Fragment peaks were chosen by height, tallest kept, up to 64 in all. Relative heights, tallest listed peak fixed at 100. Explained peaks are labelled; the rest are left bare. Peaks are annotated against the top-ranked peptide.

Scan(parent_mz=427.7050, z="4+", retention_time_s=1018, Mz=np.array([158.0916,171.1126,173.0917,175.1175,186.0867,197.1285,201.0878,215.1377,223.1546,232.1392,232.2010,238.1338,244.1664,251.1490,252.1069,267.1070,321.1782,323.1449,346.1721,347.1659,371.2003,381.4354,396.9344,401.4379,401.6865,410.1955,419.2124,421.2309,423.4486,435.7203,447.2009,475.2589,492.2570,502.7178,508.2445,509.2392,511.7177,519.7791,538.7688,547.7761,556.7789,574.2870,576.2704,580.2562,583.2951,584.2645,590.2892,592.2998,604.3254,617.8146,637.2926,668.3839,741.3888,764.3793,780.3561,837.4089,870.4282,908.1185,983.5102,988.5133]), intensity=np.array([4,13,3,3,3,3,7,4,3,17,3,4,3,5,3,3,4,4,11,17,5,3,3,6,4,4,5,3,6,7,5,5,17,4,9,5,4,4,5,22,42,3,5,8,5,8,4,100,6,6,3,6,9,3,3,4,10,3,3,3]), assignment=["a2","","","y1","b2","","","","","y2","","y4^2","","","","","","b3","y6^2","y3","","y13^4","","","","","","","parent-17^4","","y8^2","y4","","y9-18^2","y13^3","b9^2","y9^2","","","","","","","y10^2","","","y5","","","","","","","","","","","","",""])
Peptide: ANHLLHESDTDKDGR
Confidence: 0.99
PTMs: none
Precursor mass error: -3.7 ppm
Share of listed intensity explained: 24%
Backbone bonds with an ion: 11 of 14
Neutral mass: 1706.791 Da

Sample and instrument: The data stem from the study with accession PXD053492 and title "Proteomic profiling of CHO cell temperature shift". The analysed material came from Cricetulus griseus. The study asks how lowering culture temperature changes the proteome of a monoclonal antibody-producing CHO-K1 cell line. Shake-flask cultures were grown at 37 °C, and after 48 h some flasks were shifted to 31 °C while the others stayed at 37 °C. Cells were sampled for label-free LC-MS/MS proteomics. Sample details: strain: CHO-K1 (monoclonal antibody producing); material: cells; medium: SFM-II; treatment: temperature shift to 31 °C. The peptides result from digestion with trypsin. How were the spectra acquired? On Orbitrap Eclipse, using HCD.